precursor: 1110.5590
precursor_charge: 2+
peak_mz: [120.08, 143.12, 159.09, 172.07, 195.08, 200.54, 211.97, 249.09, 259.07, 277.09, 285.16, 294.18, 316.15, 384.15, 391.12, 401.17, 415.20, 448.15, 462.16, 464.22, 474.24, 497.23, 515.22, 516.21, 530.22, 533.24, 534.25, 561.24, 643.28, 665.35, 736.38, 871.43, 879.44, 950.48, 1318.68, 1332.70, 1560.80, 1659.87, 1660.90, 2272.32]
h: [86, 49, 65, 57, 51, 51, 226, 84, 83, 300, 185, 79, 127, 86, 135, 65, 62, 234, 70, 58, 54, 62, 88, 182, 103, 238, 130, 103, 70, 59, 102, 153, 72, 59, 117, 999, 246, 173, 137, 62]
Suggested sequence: M[+15.9949]ENGIVDLPATLAE[+14.0157]ALEEFK [90%]
Modifications: oxidation on M1 and methylation on E14 | Chemical formula: C98H158N22O34S | Precursor mass error: +0.1 ppm | Cleavages seen: 11 of 19 | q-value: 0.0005 | Protein match: Glutamine synthetase (glnA, P12425) | Position in protein: 381-400 | Organism: Bacillus subtilis | Observed mass: 2219.103 Da
Assignments:
294.18	y_2
665.35	y_5
736.38	y_6
879.44	y_7
950.48	y_8
1332.70	y_12
1560.80	y_14
1659.87	y_15
277.09	b_2
391.12	b_3
448.15	b_4
561.24	b_5
534.25	y_4-18
259.07	b_2-18
384.15	b_4-64
497.23	b_5-64
643.28	b_6-17
249.09	a_2
533.24	a_5
172.07	int(NG)
285.16	int(NGI)
120.08	imm(F)

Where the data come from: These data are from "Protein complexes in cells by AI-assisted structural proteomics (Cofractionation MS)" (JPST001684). Species of origin: Bacillus subtilis subsp. subtilis str. 168. The study maps protein–protein interactions in Bacillus subtilis by combining in-cell crosslinking MS, co-fractionation MS and AlphaFold-Multimer structure prediction. In this co-fractionation dataset, lysates of cells crosslinked in vivo with DSSO and of untreated cells (three replicates each) were separated by size exclusion chromatography and fractions analysed by label-free LC-MS/MS to compare co-elution profiles. The sample: strain: 168. The proteins had been digested by trypsin. The instrument was Q Exactive.